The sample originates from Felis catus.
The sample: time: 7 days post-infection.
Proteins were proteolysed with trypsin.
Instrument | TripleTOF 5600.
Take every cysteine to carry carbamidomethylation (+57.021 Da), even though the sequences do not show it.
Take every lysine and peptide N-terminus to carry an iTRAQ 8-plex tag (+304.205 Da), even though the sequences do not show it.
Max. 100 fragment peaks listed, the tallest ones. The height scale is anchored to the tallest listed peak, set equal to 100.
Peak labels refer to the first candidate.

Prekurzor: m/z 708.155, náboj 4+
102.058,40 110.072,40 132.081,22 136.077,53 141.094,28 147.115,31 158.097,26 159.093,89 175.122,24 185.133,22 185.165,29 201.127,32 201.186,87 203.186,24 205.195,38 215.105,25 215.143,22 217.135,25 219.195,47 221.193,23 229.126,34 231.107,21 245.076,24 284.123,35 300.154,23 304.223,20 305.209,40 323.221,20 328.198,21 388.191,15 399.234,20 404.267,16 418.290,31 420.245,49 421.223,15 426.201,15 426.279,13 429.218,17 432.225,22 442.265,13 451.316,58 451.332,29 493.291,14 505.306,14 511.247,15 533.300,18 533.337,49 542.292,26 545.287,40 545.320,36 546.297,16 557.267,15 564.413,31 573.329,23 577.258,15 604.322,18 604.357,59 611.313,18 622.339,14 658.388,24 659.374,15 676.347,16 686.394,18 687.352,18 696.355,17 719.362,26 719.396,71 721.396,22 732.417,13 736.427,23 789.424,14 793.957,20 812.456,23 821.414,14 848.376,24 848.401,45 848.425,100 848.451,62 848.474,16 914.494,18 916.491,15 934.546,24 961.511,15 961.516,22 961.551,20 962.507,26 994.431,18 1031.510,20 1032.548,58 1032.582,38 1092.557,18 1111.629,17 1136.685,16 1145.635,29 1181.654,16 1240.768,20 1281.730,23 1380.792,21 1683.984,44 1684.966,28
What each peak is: 451.316 = y1+; 1240.768 = y5+; 1684.966 = y9+; 420.245 = b1+; 604.357 = b3+; 719.396 = b4+; 848.425 = b5+; 961.516 = b6+; 1032.548 = b7+; 1145.635 = b8+; 1181.654 = b16-NH3++; 305.209 = tag ion
Peptide: DLADELALVDVMEDKLK
Match confidence: confident, 99%
Mods: only the fixed ones; Elemental formula: C104[13C]21H213N28[15N]3O39S; Theoretical neutral mass: 2828.5973 Da; Bond coverage: 9 of 16; Source protein: L-lactate dehydrogenase (LDHA, A0ABI7YCM0); Position in protein: 72-88; Precursor neutral mass: 2828.591 Da; Order not fixed by the main ion series: L2-A3, V9-M12, E13-L16